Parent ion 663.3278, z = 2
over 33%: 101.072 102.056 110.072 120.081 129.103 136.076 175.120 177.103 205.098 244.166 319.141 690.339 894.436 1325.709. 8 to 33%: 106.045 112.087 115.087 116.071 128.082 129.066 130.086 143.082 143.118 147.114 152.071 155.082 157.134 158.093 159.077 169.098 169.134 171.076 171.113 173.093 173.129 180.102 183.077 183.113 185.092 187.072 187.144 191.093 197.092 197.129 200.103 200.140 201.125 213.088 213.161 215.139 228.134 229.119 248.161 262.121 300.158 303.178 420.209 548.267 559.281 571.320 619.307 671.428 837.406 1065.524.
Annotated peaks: 147.11 is y1, 248.16 is y2, 420.21 is y4, 548.27 is y5, 619.31 is y6, 690.34 is y7, 837.41 is y8, 894.44 is y9, 205.10 is b2, 319.14 is b3, 129.10 is y1-H2O, 130.09 is y1-NH3, 177.10 is a2, 101.07 is imm(Q), 120.08 is imm(F)
Possible identities:
* GFNLGFAAQGDTK - high, 99%
Mass error: -0.1 ppm; Share of listed intensity explained: 41%; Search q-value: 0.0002; Species: Streptomyces rimosus; Order not shown by the fragments: G1-F2, G10-D11

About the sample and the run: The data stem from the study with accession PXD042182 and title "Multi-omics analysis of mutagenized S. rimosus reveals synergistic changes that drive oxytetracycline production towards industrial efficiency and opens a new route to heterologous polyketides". The sample was taken from Streptomyces rimosus subsp. rimosus. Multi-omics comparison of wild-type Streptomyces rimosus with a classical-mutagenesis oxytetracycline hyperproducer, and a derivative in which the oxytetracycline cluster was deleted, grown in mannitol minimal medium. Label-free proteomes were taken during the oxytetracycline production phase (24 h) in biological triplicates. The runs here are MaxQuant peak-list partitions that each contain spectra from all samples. Sample conditions: material: cells. enzyme=trypsin. Data were collected on Q Exactive HF. The peak lists were processed by MaxQuant, which moves fragments of known charge to their 1+ m/z.